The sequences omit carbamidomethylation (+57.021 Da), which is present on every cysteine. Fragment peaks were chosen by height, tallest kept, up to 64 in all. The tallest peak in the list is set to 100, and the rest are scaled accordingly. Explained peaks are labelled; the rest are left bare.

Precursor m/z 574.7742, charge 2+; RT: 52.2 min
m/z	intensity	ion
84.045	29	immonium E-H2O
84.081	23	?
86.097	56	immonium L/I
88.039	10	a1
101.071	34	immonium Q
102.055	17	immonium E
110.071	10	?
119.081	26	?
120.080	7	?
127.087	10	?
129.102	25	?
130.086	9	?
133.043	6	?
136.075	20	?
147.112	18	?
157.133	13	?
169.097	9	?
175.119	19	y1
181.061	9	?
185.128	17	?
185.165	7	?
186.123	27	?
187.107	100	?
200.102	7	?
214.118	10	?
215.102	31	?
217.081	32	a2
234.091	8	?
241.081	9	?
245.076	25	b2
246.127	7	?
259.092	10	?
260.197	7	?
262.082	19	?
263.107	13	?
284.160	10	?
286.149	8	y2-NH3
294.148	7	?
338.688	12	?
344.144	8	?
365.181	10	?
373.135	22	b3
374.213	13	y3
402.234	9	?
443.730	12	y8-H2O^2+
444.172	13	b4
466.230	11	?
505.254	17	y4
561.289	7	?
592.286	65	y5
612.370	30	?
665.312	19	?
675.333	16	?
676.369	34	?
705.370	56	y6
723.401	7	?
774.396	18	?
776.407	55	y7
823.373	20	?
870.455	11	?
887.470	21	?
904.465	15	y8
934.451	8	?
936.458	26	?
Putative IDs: {"DEQALSMAQR": "99%"}
Mods: none; Calculated mass: 1147.5292 Da; Explained intensity: 40%; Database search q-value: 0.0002; Protein match: Succinate--CoA ligase [GDP-forming] subunit beta, mitochondrial (MEDL_56265, A0A8S3UPA7); Protein positions: 196-205; Precursor neutral mass: 1147.534 Da; Order taken from the database: D1-E2, A8-Q9

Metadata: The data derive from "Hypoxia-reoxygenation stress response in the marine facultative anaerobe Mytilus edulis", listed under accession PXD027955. In terms of species, the sample is from Mytilus edulis. Recorded for this sample: material: digestive gland mitochondria; extract: phosphoprotein enrichment; treatment: hypoxia-reoxygenation (10 min anoxia, 15 min reoxygenation). Digested with trypsin. Instrument used: Q Exactive.